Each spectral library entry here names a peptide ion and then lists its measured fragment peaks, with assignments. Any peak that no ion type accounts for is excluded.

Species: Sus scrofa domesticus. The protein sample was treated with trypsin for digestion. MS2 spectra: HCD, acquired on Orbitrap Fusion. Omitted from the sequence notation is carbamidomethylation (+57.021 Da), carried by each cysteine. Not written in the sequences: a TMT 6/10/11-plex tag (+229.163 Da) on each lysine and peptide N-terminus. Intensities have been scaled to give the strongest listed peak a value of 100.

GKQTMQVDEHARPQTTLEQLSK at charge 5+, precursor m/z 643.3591
101.071 7 imm(Q)
102.055 8 imm(E)
110.071 23 imm(H)
230.169 41 cleaved tag
376.275 36 y1
437.282 11 b4++
463.307 100 y2
502.801 17 b5++
566.830 27 b6++
576.391 33 y3
616.365 8 b7++
673.877 45 b8++
687.424 11 y4-NH3
704.449 12 y4
738.397 13 b9++
756.402 18 b16+++
794.099 7 b17+++
815.478 17 y5-H2O
Assignment confidence: almost certain